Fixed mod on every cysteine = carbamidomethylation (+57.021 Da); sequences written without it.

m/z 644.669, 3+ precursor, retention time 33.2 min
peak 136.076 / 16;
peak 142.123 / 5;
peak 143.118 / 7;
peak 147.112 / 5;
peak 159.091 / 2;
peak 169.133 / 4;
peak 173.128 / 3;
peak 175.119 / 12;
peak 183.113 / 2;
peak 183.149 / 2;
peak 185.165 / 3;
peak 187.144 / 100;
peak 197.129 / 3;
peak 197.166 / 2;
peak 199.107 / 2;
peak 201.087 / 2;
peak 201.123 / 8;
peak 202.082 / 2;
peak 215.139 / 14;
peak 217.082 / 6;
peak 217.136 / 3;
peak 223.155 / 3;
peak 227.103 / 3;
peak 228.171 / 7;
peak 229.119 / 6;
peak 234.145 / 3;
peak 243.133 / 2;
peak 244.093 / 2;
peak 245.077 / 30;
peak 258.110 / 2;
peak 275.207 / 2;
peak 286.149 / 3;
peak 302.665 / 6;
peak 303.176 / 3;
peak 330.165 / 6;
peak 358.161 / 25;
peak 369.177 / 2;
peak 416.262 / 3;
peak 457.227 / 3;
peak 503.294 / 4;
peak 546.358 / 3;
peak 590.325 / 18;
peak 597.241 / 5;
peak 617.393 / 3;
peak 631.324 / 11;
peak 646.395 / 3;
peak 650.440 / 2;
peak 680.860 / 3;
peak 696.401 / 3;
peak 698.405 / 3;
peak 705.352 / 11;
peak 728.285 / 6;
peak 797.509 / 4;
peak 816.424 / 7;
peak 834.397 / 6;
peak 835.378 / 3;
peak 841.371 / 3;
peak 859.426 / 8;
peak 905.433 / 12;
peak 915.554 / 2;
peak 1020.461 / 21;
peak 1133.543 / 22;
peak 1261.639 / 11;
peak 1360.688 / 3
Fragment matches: {"y(1) +R": 175.12, "y(2) +Q": 303.18, "y(3) +L": 416.26, "y(4) +S": 503.29, "y(5) +S": 590.33, "y(6) +D": 705.35, "y(7) +E": 834.40, "y(8) +A": 905.43, "y(9) +D": 1020.46, "y(10) +L": 1133.54, "y(11) +K": 1261.64, "y(11)++": 631.32, "y(12)++ +V": 680.86, "y(15)++ +DEL": 859.43, "b(2) +TI": 215.14, "b(3) +D": 330.17, "y(2)-NH3": 286.15, "b(2)-H2O": 197.13, "a(2)": 187.14, "int SL-CO": 173.13, "int SL-H2O": 183.11, "int AE": 201.09, "int SL": 201.12, "int DE-CO": 217.08, "int VK": 228.17, "int ID": 229.12, "int EL": 243.13, "int DE": 245.08, "int IDE": 358.16, "int DELV": 457.23}
Call: TIDELVKLDAEDSSLQR
ID confidence: confident
PTMs: none | Explained intensity: 74% | Backbone bonds with an ion: 14 of 16 | Neutral mass: 1930.985 Da

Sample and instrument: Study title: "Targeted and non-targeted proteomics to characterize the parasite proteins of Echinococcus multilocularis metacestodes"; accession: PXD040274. organism=Echinococcus multilocularis. The sample: material: metacestode vesicle tissue; method: nanoLC C18, Q Exactive, data-dependent label-free. The proteins had been digested by trypsin. Peptides were fragmented with HCD.